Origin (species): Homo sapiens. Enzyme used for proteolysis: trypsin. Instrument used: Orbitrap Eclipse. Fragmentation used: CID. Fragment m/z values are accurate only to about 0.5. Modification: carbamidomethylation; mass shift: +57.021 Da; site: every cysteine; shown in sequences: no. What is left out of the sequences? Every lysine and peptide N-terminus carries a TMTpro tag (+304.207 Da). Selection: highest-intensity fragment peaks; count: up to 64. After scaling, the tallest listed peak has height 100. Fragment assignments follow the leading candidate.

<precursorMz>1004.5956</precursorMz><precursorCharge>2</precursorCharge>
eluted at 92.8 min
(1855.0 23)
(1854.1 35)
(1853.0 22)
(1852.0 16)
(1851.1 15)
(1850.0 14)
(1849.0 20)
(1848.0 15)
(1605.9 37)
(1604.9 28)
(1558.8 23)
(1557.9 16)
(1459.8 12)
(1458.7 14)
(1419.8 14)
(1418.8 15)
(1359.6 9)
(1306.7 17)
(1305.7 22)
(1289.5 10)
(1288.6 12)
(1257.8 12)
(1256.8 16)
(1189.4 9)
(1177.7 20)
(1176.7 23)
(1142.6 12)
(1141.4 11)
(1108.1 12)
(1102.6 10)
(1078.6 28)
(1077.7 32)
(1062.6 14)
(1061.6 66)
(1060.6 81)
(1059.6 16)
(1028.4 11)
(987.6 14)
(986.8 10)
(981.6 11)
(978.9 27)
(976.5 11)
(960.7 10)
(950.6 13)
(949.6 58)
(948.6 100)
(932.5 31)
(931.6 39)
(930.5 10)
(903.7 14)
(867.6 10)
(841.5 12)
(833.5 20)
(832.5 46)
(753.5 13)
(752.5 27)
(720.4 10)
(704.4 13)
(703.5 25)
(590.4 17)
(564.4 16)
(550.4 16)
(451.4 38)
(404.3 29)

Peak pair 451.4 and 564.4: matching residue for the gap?
The step is 113.0; leucine or isoleucine (L/I) has residue mass 113.1 and matches it.

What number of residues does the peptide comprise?
Length: 12 residues.

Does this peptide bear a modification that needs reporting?
No, nothing to report.

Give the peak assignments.
404.3  b1
451.4  y1
564.4  y2
590.4  b2
703.5  b3
704.4  b3 13C
752.5  y4
753.5  y4 13C
832.5  b4
903.7  a5
930.5  y6-H2O
931.6  b5
948.6  y6
949.6  y6 13C
1059.6  y7-H2O
1060.6  b6
1061.6  b6 13C
1077.7  y7
1176.7  y8
1177.7  y8 13C
1256.8  b8
1257.8  b8 13C
1305.7  y9
1306.7  y9 13C
1418.8  y10
1419.8  y10 13C
1557.9  b11
1604.9  y11

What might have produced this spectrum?
VWLEVEPVGMLK (almost certain, 99%)

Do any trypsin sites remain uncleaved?
None present.

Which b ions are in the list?
b1, b2, b3, b4, b5, b6, b8 and b11.